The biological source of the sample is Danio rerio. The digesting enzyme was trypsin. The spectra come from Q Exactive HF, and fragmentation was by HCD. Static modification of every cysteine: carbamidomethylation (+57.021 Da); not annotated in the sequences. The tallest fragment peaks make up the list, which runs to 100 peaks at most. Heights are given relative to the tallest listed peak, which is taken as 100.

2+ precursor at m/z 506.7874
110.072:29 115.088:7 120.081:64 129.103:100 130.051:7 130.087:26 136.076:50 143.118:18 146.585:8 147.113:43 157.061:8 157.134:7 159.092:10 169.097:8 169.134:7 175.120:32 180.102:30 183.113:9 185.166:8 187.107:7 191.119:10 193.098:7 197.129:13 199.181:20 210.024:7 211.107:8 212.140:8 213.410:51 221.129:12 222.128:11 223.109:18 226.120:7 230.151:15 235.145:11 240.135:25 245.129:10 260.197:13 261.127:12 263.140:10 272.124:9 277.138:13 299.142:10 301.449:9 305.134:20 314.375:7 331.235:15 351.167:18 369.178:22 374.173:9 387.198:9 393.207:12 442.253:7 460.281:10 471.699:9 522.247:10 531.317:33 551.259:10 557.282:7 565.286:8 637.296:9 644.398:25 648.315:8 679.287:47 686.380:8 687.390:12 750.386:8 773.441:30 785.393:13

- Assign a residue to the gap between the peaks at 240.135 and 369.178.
  The gap amounts to 129.043; the matching residue is glutamate (E) at residue mass 129.043.

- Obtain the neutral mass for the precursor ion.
  1011.560 Da, obtained as 2 × (m/z − 1.00728).

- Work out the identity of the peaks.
  147.113 is y1+ +K; 260.197 is y2+ +L; 331.235 is y3+ +A; 460.281 is y4+ +E; 531.317 is y5+ +A; 644.398 is y6+ +I; 773.441 is y7+ +E; 240.135 is b2+ +[Gln->pyro-Glu]-QK; 369.178 is b3+ +E; 129.103 is y1-H2O+; 130.087 is y1-NH3+; 223.109 is b2-NH3+; 351.167 is b3-H2O+; 212.140 is a2+; 272.124 is int(AEA)

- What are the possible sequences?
  [Gln->pyro-Glu]-QKEIAEALK, probability 99%

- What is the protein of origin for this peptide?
  Aldehyde dehydrogenase family 3 member A2b isoform X1 (aldh3a2b, A0AC58I8M7), residues 41 to 49.

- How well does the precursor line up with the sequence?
  Calculated m/z 506.7873 implies an error of +0.2 ppm.

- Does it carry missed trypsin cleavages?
  1, namely after K2.

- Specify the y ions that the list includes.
  y1, y2, y3, y4, y5, y6 and y7.